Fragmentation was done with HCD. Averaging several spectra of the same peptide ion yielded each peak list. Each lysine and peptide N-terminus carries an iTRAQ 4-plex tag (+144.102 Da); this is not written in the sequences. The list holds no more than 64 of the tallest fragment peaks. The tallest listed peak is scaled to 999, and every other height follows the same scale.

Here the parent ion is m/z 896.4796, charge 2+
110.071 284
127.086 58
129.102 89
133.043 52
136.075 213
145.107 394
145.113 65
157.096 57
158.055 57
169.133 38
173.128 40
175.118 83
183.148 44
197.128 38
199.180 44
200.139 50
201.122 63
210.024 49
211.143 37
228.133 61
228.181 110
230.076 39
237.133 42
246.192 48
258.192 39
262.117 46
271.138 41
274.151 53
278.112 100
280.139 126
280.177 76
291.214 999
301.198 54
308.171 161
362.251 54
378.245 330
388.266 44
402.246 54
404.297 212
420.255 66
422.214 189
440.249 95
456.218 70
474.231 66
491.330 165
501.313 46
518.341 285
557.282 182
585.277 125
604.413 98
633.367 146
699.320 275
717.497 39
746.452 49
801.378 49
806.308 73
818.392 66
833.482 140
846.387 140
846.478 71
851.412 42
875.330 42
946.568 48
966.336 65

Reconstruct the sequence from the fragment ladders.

The precursor at m/z 896.4796, charge 2+, has a neutral mass of 1790.945 Da.

The y ions, taken from the C-terminus, build up from water plus a proton (19.018):
y1 291.214: +272.196 = K(+144.10)
y2 404.297: +113.083 = L/I
y3 518.341: +114.044 = N
y4 633.367: +115.026 = D
y5 746.452: +113.085 = L/I
y6 833.482: +87.030 = S
y7 946.568: +113.086 = L/I
The last y ion falls 845.38 short of MH+, which corresponds to an unassigned stretch

b-ion series, N-terminus onward, starting at 1.007 (a proton):
b1 308.171: +307.164 = Y with the terminal +144.10
b2 422.214: +114.043 = N
b3 585.277: +163.063 = Y
b4 699.320: +114.043 = N
b5 846.387: +147.067 = F

The peptide assignment is YNYNFISIDNIK, for which the calculated mass is 1790.945 Da. Caveat: nothing in these steps tells L from I.

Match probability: 99%
Peaks accounted for: imm. Y 136.075 | cleaved tag 145.107 | IS-CO internal 173.128 | NI-CO internal 200.139 | IS internal 201.122 | NI internal 228.133 | DN internal 230.076 | NF internal 262.117 | NY internal 278.112 | a1 280.177 | y1 291.214 | b1 308.171 | y2 404.297 | b2 422.214 | y3-NH3 501.313 | y3 518.341 | a3 557.282 | b3 585.277 | y4 633.367 | b4 699.320 | y5 746.452 | a5 818.392 | y6 833.482 | b5 846.387 | y7 946.568